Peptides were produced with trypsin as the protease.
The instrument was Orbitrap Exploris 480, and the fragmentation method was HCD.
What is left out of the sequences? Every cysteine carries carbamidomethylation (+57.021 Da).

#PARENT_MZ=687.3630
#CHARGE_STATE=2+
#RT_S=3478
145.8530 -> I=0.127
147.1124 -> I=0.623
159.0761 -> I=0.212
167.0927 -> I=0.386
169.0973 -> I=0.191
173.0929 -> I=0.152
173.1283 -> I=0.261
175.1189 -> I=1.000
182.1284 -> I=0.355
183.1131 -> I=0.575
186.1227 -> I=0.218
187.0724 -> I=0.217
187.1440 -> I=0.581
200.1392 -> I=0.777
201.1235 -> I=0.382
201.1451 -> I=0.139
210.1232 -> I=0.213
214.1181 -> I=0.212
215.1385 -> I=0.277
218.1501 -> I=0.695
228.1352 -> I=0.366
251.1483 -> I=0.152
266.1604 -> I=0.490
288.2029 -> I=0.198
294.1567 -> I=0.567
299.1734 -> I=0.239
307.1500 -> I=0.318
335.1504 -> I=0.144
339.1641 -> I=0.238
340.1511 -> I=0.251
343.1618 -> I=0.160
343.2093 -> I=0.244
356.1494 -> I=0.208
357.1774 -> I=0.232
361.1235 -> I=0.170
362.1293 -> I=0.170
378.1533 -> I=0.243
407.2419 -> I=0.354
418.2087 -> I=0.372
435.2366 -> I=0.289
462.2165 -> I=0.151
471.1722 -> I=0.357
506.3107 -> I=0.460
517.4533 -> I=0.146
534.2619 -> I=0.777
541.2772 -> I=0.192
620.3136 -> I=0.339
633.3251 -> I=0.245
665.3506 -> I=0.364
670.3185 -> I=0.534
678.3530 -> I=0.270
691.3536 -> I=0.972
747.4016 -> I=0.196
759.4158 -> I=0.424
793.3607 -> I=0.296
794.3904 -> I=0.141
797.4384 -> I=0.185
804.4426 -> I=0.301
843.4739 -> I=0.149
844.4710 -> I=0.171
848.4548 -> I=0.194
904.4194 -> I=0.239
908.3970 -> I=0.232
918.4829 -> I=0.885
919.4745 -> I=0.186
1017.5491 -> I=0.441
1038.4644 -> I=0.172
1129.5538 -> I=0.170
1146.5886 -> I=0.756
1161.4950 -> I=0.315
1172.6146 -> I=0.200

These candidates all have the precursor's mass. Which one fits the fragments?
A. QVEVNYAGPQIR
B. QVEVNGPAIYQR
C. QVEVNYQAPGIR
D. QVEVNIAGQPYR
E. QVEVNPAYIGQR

D = QVEVNIAGQPYR.

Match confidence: 0.99
Assigned peaks:
- y1, 175.12
- y6, 691.35
- y8, 918.48
- a2, 200.14
- y10, 1146.59
- y9, 1017.55
- y3-NH3, 418.21
- b2, 228.14
- y5, 620.31
- y7, 804.44
- y3, 435.24
- parent-H2O^2, 678.35
- b3-NH3, 340.15
- internal NIA, 299.17
- b3-H2O, 339.16
- b3, 357.18
- b2-H2O, 210.12
- y10-NH3, 1129.55
- internal EVN, 343.16
- a2+i, 201.15